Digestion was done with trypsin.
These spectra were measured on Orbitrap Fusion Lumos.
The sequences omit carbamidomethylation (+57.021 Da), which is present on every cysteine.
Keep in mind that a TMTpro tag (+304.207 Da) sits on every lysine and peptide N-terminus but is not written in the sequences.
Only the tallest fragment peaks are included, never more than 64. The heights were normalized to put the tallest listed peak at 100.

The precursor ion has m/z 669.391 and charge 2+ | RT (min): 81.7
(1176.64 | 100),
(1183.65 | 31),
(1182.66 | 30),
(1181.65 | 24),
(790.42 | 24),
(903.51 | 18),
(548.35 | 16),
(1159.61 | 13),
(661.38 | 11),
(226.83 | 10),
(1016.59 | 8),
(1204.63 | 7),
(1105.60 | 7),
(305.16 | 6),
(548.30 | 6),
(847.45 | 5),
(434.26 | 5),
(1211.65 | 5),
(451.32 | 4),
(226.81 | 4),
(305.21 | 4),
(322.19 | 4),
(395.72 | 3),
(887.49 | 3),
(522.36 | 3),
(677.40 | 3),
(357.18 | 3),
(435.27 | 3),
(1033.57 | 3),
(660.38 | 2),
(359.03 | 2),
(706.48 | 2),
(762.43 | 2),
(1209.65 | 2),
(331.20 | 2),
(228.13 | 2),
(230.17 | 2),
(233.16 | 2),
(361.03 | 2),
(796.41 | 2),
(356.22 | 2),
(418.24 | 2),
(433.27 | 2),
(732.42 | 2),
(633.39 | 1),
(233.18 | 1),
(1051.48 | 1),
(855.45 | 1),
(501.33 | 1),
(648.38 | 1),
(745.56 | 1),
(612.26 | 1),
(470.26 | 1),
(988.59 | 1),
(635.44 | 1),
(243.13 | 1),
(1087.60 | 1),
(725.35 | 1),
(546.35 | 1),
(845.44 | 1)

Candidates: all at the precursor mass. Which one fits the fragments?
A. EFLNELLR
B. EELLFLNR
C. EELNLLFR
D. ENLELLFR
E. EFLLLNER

Candidate D: ENLELLFR. Count the b and y ions that match: 1 for A, 1 for B, 7 for C, 10 for D and 1 for E.

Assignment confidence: 99%
Matched peaks: [(305.16, "y2-NH3"), (305.21, "tag ion"), (322.19, "y2"), (356.22, "int(LEL)"), (357.18, "int(NLE)"), (418.24, "y3-NH3"), (434.26, "b1"), (435.27, "y3"), (470.26, "int(NLEL)"), (548.30, "b2"), (548.35, "y4"), (633.39, "a3"), (660.38, "p-H2O(2+)"), (661.38, "b3"), (677.40, "y5"), (762.43, "a4"), (790.42, "b4"), (887.49, "y7-NH3"), (903.51, "b5"), (988.59, "a6"), (1016.59, "b6")]